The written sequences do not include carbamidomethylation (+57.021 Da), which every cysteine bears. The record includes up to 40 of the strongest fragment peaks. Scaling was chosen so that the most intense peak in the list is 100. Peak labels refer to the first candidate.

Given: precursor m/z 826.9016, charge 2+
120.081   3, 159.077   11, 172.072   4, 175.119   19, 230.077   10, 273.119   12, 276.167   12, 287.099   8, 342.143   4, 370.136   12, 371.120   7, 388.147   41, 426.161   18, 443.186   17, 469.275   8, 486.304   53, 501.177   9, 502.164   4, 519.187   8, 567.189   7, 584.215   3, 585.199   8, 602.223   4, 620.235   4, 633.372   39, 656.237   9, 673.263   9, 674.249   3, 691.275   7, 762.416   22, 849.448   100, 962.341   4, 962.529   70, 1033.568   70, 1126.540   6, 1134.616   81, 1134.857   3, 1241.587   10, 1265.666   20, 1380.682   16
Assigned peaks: 849.448 y_7, 1134.616 y_10, 962.529 y_8, 1033.568 y_9, 486.304 y_4, 388.147 b_4, 633.372 y_5, 762.416 y_6, 1265.666 y_11, 175.119 y_1, 1380.682 y_12, 273.119 b_3, 370.136 b_4-H2O, 276.167 y_2, 159.077 b_2, 230.077 internal ND, 501.177 b_5-H2O, 673.263 b_7-H2O, 287.099 internal GND, 519.187 b_5, 469.275 y_4-NH3, 691.275 b_7, 371.120 b_4-NH3, 172.072 internal GN, 620.235 b_6, 602.223 b_6-H2O, 502.164 b_5-NH3, 674.249 b_7-NH3, 120.081 imm. F
Hits: {"TGNDMTALSEFPITR": "99%"}
Molecular formula: C70H113N19O25S
Calculated mass: 1651.7876 Da
Explained intensity: 88%
Bond coverage: 12 of 14
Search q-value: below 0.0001
From protein: Glutathione S-transferase, N-terminal domain (Pden_2264, A1B4B2)
Organism: Paracoccus denitrificans
Measured neutral mass: 1651.789 Da

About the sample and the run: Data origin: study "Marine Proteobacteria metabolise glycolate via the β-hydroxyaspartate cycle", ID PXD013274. Species sampled: Paracoccus denitrificans PD1222. The sample: strain: PD1222; material: cells; time: mid-exponential phase; extract: SDS lysate, tryptic peptides (SP3). Cleaved with trypsin. Tandem mass spectra were obtained on Q Exactive.